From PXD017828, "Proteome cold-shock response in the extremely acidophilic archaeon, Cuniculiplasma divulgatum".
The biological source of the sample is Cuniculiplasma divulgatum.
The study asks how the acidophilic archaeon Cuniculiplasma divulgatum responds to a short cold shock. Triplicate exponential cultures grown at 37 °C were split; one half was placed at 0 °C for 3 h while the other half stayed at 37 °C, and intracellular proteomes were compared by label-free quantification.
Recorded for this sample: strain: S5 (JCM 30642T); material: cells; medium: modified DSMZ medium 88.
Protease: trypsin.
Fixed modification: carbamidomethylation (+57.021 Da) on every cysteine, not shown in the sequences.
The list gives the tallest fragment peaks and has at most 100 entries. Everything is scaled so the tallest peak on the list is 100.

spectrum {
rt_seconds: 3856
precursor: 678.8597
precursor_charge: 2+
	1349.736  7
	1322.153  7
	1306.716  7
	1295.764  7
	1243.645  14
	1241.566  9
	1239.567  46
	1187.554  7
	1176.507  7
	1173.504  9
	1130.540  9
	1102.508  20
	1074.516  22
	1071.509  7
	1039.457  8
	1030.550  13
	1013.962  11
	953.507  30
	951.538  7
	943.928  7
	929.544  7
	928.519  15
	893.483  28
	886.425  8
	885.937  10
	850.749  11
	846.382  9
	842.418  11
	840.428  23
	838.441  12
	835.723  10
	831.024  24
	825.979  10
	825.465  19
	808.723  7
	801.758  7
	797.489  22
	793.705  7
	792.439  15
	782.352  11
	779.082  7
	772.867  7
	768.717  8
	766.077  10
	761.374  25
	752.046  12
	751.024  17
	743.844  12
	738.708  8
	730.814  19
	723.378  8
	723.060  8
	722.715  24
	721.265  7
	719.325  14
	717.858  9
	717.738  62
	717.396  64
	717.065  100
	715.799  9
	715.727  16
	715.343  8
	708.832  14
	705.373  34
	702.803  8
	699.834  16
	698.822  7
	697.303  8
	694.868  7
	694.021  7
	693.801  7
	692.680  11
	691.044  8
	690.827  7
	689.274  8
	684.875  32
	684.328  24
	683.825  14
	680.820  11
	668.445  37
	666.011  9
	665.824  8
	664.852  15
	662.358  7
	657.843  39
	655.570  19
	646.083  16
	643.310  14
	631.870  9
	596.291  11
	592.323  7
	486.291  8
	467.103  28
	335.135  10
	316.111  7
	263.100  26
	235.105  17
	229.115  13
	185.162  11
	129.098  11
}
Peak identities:
668.445 → y6
797.489 → y7 +E
928.519 → y8 +M
1243.645 → y11 +DEA
229.115 → b2 +ID
689.274 → b6
Peptide call: IDEAMEPLLGLR (fairly confident, 90%)
Mass error: -5.2 ppm
Intensity explained: 7%
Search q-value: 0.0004
Species: Cuniculiplasma divulgatum
Measured neutral mass: 1355.705 Da